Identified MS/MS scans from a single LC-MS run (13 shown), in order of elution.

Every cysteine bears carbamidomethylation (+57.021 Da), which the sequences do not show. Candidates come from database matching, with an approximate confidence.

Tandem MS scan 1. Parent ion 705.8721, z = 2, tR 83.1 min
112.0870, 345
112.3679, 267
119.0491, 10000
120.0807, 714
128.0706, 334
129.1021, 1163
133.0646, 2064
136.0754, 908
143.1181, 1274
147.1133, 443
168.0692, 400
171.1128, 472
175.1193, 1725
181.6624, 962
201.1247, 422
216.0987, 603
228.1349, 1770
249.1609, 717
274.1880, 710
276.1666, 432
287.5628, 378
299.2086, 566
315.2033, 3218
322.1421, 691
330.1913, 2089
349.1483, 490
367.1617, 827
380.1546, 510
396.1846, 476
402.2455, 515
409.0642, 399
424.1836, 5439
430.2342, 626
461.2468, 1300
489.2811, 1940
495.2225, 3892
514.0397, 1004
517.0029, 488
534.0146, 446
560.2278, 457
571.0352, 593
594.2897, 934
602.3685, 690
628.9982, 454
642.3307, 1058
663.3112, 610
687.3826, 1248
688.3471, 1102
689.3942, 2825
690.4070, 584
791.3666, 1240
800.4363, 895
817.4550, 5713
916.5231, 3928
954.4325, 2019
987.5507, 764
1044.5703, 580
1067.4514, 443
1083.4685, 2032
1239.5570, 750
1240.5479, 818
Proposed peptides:
- (-17.03)-QPTGGAVQSLSQVR - confident, 99%
Mods: cyclisation to pyroglutamate on the N-terminus; Neutral mass: 1409.730 Da
What each peak is: {"817.4550": "y7", "424.1836": "b5", "916.5231": "y8", "495.2225": "b6", "689.3942": "y6", "489.2811": "y4", "175.1193": "y1", "791.3666": "b9-H2O", "594.2897": "b7", "367.1617": "b4", "987.5507": "y9", "274.1880": "y2", "602.3685": "y5", "216.0987": "QS internal", "402.2455": "y3", "349.1483": "b4-H2O", "201.1247": "SL internal", "112.0870": "immonium R-NH3"}
Looks chimeric with: AVGVEYQSDGQTR [z=2] - b2 171.1128, b3 228.1349, y2 276.1666, y4 461.2468, y6 663.3112, y8 954.4325, y9 1083.4685, y11 1239.5570

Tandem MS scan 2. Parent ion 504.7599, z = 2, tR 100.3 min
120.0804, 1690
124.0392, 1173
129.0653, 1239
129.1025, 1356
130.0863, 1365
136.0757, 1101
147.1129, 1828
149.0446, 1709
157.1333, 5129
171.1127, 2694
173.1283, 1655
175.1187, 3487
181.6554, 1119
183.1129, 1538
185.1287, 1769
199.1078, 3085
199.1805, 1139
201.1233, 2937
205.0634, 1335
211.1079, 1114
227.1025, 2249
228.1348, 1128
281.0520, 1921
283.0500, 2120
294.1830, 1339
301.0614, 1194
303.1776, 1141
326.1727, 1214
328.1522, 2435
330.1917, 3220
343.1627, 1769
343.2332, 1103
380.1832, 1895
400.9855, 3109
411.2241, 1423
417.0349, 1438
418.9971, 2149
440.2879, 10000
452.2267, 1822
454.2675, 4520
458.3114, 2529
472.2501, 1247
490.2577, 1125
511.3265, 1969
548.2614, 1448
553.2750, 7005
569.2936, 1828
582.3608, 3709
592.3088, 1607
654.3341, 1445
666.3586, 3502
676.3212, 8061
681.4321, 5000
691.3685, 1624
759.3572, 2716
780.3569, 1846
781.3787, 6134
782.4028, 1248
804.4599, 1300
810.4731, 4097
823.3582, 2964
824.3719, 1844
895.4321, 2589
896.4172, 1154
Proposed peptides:
- LNDITYNR - confident, 99%
Mods: none; Neutral mass: 1007.505 Da
What each peak is: {"553.2750": "y4", "781.3787": "y6", "666.3586": "y5", "175.1187": "y1", "895.4321": "y7", "452.2267": "y3", "343.1627": "b3", "228.1348": "b2", "211.1079": "b2-NH3", "136.0757": "immonium Y"}
Looks chimeric with: TPEVAAPPVK [z=2] - y1 147.1129, b2 199.1078, b3 328.1522, y3 343.2332, y4 440.2879, y5 511.3265, b6 569.2936, y6 582.3608, y7 681.4321, y8 810.4731

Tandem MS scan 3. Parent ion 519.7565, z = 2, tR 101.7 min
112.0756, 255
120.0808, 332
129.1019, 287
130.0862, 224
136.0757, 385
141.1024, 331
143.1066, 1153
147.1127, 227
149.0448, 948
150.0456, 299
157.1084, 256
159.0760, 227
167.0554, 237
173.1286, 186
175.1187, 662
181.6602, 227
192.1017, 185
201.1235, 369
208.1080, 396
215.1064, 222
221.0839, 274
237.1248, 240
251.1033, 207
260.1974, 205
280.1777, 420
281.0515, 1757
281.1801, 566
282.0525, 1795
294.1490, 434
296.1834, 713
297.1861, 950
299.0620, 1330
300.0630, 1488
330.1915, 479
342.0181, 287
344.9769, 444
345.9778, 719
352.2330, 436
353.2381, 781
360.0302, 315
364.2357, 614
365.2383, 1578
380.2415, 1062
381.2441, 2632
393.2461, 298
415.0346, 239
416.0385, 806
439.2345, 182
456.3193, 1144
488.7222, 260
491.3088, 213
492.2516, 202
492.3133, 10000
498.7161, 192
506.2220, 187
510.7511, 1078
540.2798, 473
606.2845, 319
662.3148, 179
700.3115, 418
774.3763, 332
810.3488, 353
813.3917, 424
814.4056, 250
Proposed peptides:
- QPLCTTYR - probable, 90%
Mods: only the fixed ones; Neutral mass: 1037.498 Da
What each peak is: {"510.7511": "prec-H2O^2", "175.1187": "y1", "540.2798": "y4", "813.3917": "y6", "700.3115": "y5", "208.1080": "b2-H2O", "136.0757": "immonium Y", "157.1084": "y1-H2O", "439.2345": "y3"}

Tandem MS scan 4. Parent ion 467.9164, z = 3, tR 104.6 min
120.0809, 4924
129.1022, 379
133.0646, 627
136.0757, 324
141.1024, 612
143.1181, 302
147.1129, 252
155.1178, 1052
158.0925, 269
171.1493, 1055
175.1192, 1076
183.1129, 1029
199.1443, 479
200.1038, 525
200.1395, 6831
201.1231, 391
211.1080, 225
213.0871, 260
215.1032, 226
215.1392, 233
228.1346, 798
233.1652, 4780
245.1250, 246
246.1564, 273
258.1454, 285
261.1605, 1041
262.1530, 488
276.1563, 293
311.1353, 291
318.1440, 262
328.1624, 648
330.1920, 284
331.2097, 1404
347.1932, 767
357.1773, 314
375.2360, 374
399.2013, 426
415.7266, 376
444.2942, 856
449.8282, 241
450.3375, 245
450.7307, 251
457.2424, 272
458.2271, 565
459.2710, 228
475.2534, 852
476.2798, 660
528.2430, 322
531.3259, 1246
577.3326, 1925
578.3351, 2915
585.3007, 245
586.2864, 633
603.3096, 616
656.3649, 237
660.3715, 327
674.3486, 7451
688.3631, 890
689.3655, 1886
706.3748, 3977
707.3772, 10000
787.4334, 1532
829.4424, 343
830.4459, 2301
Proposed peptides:
- VVVDASGNESIGVR - probable, 90%
Mods: none; Neutral mass: 1400.727 Da
What each peak is: {"331.2097": "y3", "531.3259": "y5", "175.1192": "y1", "171.1493": "a2", "444.2942": "y4", "199.1443": "b2", "660.3715": "y6", "158.0925": "y1-NH3", "450.7307": "y9-H2O^2"}
Looks chimeric with: NIETTISR [z=2] - b2 228.1346, y2 262.1530, b3 357.1773, y3 375.2360, b4 458.2271, y5 577.3326, y6 706.3748

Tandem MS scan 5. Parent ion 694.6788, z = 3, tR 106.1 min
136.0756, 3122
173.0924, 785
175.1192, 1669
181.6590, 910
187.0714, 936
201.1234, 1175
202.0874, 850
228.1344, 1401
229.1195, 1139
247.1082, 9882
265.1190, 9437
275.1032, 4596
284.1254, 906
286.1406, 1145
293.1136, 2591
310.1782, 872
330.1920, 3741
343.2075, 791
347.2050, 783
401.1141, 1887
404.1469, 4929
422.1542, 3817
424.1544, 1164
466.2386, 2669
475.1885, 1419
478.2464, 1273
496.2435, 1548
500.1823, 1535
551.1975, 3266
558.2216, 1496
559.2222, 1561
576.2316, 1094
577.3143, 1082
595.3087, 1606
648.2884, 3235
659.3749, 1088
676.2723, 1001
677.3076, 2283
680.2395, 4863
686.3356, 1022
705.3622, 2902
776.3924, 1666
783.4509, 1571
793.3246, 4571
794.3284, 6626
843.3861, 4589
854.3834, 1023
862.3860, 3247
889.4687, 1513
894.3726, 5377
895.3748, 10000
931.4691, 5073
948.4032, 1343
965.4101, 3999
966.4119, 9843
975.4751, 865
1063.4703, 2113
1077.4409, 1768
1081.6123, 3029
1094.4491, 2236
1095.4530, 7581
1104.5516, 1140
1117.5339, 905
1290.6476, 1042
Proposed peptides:
- (-17.03)-QVVEGVLAGEGEPEQVMTAR - probable, 90%
Mods: cyclisation to pyroglutamate on the N-terminus; Neutral mass: 2081.015 Da
What each peak is: {"931.4691": "y8", "466.2386": "y8^2", "175.1192": "y1", "595.3087": "b6", "496.2435": "b5", "478.2464": "y4", "577.3143": "y5", "1117.5339": "y10", "310.1782": "b3", "347.2050": "y3"}

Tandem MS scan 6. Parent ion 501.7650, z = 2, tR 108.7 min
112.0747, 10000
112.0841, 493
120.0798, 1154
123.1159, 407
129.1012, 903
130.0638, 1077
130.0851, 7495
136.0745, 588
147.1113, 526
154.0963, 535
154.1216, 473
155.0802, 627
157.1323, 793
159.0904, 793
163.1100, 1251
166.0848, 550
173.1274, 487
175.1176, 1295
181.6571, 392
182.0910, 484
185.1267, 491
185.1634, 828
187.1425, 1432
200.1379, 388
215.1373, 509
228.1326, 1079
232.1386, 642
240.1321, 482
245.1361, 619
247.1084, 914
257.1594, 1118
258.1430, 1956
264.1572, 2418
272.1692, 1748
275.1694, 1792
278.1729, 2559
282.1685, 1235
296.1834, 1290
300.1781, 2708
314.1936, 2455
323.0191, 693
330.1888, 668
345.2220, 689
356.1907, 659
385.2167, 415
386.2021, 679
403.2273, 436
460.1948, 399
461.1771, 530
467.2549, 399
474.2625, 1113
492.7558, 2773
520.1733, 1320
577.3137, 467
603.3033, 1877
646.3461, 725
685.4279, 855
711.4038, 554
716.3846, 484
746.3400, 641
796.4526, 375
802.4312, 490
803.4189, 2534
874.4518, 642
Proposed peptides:
- QASLEELGR - confident, 99%
Mods: none; Neutral mass: 1001.515 Da
What each peak is: {"492.7558": "prec-H2O^2", "803.4189": "y7", "603.3033": "y5", "175.1176": "y1", "474.2625": "y4", "345.2220": "y3", "232.1386": "y2", "874.4518": "y8", "182.0910": "b2-H2O", "716.3846": "y6"}

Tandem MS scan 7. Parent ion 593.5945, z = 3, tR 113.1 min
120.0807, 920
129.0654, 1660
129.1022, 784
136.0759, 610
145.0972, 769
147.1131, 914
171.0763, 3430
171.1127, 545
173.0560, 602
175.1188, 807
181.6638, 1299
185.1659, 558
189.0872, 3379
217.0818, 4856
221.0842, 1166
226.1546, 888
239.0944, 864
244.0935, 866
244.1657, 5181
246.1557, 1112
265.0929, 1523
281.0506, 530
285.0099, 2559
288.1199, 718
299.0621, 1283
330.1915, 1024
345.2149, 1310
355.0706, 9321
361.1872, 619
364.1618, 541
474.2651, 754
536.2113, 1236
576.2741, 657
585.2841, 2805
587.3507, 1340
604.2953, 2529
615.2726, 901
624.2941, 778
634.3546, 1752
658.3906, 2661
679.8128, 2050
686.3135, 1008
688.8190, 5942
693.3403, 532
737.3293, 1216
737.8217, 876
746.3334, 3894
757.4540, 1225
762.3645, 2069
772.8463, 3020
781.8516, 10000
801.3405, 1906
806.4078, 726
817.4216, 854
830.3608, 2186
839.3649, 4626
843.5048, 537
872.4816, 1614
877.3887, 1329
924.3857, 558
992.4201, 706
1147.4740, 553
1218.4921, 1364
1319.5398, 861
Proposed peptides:
- TDADERVDDGTGSDTPK - confident, 99%
Mods: none; Neutral mass: 1777.762 Da
What each peak is: {"781.8516": "y15^2", "688.8190": "y13^2", "244.1657": "y2", "217.0818": "b2", "839.3649": "y16^2", "746.3334": "y14^2", "189.0872": "a2", "772.8463": "y15-H2O^2", "604.2953": "y6", "830.3608": "y16-H2O^2", "762.3645": "y8", "679.8128": "y13-H2O^2", "877.3887": "y9", "345.2149": "y3", "737.3293": "y14-H2O^2", "147.1131": "y1", "226.1546": "y2-H2O", "737.8217": "y14-NH3^2", "1319.5398": "b13", "129.1022": "y1-H2O", "624.2941": "y12^2", "288.1199": "b3", "992.4201": "y10", "173.0560": "DG internal"}
Looks chimeric with: GADADVAIIDAR [z=2] - b2 129.0654, y1 175.1188, b3 244.0935, y2 246.1557, y4 474.2651, y5 587.3507, y6 658.3906, y7 757.4540, y8 872.4816

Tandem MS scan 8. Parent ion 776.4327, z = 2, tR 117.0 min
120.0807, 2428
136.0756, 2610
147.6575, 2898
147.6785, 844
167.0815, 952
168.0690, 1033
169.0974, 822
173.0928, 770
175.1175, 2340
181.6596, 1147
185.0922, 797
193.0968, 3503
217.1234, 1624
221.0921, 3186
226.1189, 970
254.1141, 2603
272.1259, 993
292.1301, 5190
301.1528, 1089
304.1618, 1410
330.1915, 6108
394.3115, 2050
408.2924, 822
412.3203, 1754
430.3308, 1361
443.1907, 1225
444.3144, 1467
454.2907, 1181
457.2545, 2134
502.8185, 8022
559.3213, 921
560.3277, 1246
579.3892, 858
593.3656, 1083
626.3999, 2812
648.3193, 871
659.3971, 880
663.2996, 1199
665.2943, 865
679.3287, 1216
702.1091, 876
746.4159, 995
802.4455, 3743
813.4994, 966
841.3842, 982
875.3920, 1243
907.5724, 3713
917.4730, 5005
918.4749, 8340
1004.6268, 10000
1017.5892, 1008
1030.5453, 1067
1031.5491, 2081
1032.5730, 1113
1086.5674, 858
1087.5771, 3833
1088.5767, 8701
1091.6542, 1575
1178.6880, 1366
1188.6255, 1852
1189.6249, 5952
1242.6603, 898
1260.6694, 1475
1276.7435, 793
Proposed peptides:
- (+42.01)-SFPSSPPALPAIVAR - probable, 90%
Mods: acetylation on the N-terminus; Neutral mass: 1550.851 Da
What each peak is: {"1004.6268": "y10", "502.8185": "y10^2", "1189.6249": "b12-H2O", "907.5724": "y9", "626.3999": "y6", "254.1141": "PSS-H2O internal", "120.0807": "immonium F", "175.1175": "y1", "1091.6542": "y11", "1178.6880": "y12", "443.1907": "b4-H2O", "454.2907": "y9^2", "272.1259": "PSS internal"}
Looks chimeric with: GYAATGIDGSVAAIER [z=2] - b2 221.0921, b3 292.1301, y2 304.1618, y5 559.3213, y8 802.4455, y9 917.4730, y11 1087.5771, y12 1188.6255

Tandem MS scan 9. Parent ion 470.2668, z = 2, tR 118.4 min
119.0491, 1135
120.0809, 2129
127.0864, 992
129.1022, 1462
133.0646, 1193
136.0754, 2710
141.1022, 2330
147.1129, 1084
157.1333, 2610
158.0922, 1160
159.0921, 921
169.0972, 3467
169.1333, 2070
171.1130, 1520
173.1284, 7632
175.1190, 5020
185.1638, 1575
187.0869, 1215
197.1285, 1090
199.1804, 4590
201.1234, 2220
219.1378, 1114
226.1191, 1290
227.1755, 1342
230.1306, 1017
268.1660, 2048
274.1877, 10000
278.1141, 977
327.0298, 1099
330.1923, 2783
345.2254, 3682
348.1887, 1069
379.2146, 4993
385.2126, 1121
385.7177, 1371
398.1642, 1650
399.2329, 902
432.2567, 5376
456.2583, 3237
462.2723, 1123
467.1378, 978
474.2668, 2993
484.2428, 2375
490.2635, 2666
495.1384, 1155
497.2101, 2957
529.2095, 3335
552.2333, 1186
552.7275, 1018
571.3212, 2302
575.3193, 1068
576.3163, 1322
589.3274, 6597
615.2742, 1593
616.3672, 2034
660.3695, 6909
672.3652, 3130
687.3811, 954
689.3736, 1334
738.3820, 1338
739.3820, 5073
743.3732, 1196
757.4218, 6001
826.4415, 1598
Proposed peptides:
- LGPTDALPR - probable, 90%
Mods: none; Neutral mass: 938.519 Da
What each peak is: {"175.1190": "y1", "672.3652": "y6", "484.2428": "b5", "571.3212": "y5", "268.1660": "b3", "826.4415": "y8", "171.1130": "b2", "158.0922": "y1-NH3", "385.2126": "y7^2"}

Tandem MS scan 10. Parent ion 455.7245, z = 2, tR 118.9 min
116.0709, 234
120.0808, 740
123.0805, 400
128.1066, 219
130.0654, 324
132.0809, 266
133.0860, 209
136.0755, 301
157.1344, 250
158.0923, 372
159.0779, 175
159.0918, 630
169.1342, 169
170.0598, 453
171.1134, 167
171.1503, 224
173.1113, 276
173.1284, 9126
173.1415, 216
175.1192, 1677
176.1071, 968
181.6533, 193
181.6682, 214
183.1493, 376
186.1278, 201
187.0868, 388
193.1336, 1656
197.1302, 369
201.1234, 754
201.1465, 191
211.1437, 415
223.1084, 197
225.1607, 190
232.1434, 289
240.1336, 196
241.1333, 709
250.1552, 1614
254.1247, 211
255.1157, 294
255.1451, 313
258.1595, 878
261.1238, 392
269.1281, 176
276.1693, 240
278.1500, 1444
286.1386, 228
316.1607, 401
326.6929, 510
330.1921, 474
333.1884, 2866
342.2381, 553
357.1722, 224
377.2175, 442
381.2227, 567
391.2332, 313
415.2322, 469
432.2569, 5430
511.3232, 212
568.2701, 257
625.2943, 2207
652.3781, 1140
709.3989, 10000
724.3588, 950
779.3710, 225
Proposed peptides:
- WVGETYR - probable, 90%
Mods: none; Neutral mass: 909.434 Da
What each peak is: {"625.2943": "y5", "175.1192": "y1", "724.3588": "y6", "258.1595": "a2", "159.0918": "immonium W", "158.0923": "y1-NH3", "136.0755": "immonium Y", "568.2701": "y4"}

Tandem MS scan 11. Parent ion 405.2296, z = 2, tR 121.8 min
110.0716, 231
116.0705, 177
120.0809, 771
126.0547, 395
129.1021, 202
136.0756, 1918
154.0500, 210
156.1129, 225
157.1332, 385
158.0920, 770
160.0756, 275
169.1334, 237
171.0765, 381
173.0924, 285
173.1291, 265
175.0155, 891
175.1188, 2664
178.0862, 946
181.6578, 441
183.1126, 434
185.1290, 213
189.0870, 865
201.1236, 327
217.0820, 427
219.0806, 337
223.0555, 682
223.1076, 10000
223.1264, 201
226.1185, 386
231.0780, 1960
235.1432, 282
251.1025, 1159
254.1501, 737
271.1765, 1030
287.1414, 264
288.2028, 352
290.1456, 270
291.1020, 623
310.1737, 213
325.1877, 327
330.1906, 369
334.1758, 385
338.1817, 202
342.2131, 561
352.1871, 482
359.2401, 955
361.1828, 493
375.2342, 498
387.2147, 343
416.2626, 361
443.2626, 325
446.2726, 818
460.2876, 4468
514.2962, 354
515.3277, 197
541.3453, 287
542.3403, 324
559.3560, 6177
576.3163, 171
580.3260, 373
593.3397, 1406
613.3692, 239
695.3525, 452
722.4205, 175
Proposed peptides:
- SYVTALR - confident, 99%
Mods: none; Neutral mass: 808.445 Da
What each peak is: {"223.1076": "a2", "559.3560": "y5", "460.2876": "y4", "175.1188": "y1", "136.0756": "immonium Y", "251.1025": "b2", "271.1765": "y2-NH3", "359.2401": "y3", "158.0920": "y1-NH3", "342.2131": "y3-NH3", "183.1126": "VT-H2O internal", "157.1332": "AL-CO internal", "288.2028": "y2", "201.1236": "VT internal", "443.2626": "y4-NH3", "541.3453": "y5-H2O", "173.0924": "TA internal", "173.1291": "VT-CO internal", "185.1290": "AL internal", "722.4205": "y6"}

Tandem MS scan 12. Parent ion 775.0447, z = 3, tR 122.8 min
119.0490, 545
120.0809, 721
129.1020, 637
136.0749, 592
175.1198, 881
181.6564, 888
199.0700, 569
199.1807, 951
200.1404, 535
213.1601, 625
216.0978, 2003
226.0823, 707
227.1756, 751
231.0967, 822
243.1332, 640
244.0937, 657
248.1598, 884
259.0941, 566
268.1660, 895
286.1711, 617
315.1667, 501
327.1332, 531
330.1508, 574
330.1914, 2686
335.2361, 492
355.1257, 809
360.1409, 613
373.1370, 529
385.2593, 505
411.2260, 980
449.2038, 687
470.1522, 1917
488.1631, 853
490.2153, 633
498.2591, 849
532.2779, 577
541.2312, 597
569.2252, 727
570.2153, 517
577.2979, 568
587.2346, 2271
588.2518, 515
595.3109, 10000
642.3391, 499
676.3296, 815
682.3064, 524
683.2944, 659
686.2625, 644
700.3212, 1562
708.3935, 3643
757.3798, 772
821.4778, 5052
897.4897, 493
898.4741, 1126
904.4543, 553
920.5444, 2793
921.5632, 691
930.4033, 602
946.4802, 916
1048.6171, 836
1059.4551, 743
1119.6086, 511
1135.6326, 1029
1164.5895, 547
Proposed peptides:
- ENEDVITEEESQVLLPSYTK - confident, 99%
Mods: none; Neutral mass: 2322.112 Da
What each peak is: {"595.3109": "y5", "821.4778": "y7", "708.3935": "y6", "920.5444": "y8", "587.2346": "b5", "216.0978": "a2", "470.1522": "b4-H2O", "700.3212": "b6", "1135.6326": "y10", "411.2260": "y3", "199.1807": "LL-CO internal", "248.1598": "y2", "488.1631": "b4", "498.2591": "y4", "1048.6171": "y9", "231.0967": "TE internal", "355.1257": "b3-H2O", "227.1756": "LL internal", "1059.4551": "b9", "569.2252": "b5-H2O", "226.0823": "b2-H2O", "449.2038": "PSYT internal", "683.2944": "b6-NH3", "244.0937": "b2", "129.1020": "y1-H2O", "213.1601": "VI internal", "360.1409": "TEE internal", "930.4033": "b8", "136.0749": "immonium Y", "577.2979": "y5-H2O", "259.0941": "EE internal", "373.1370": "b3", "682.3064": "b6-H2O", "570.2153": "b5-NH3", "315.1667": "SQV internal"}

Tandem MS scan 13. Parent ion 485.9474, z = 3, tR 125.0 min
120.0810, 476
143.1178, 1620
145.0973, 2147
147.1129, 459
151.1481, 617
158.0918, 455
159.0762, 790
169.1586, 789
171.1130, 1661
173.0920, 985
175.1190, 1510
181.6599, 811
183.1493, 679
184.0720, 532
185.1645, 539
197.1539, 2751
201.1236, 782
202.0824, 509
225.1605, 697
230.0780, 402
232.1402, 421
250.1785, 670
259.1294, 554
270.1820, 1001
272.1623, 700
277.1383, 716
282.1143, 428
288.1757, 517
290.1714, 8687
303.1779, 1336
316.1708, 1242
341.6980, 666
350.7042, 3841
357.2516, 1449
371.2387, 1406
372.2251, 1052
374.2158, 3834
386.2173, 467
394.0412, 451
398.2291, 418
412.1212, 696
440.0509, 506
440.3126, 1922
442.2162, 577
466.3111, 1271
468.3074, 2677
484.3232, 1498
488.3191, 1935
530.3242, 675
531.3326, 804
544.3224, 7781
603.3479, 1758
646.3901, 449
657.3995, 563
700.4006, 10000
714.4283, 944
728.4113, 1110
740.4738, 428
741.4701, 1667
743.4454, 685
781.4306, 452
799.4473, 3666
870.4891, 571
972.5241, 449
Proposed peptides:
- VAVITGGGSGIGLAAGR - confident, 99%
Mods: none; Neutral mass: 1454.820 Da
What each peak is: {"544.3224": "y6", "374.2158": "y4", "171.1130": "b2", "143.1178": "a2", "175.1190": "y1", "303.1779": "y3", "270.1820": "b3", "714.4283": "y8", "272.1623": "ITG internal", "657.3995": "y7", "184.0720": "GGS-H2O internal", "202.0824": "GGS internal", "158.0918": "y1-NH3", "972.5241": "y12", "232.1402": "y2"}
Looks chimeric with: TAAGWQPLK [z=2] - y1 147.1129, b2 173.0920, y3 357.2516, y6 728.4113, y7 799.4473, y8 870.4891

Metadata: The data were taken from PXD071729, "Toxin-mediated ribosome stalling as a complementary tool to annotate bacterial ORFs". Sample origin: Mycobacterium tuberculosis H37Rv. The proteins underwent trypsin digestion. The measurements were made on Orbitrap Eclipse.